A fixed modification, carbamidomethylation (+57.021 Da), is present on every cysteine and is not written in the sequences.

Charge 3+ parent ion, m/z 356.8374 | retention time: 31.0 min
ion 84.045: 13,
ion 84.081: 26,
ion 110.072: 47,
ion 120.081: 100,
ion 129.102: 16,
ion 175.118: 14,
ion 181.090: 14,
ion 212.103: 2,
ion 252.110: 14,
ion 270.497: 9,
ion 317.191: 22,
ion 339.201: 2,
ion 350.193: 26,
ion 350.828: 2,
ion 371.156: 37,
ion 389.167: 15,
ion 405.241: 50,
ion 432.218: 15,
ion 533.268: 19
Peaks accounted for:
Imm-F	120.081
Imm-H	110.072
b3-H2O+	371.156
y3+	317.191
y5+	533.268
b3+	389.167
y4+	432.218
y1+	175.118
b2+	252.110
Peptide matches:
  HNHFTDAAR [99%]
PTMs: none
Elemental formula: C45H65N17O14
Monoisotopic mass: 1067.4897 Da
Precursor error: +0.6 ppm
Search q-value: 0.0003
Source protein: Dipeptidase (PP_0203, Q88RC9)
Residues: 394-402
Measured neutral mass: 1067.490 Da

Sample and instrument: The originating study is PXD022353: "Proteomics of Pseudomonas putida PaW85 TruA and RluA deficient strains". Sample source (organism): Pseudomonas putida KT2440. Sample details: strain: PaW85 (KT2440 isogenic); material: whole cells; genotype: truA deletion; medium: M9 glucose + casamino acids; time: mid-log phase. The sample was digested using trypsin. Note that the instrument was LTQ Orbitrap XL.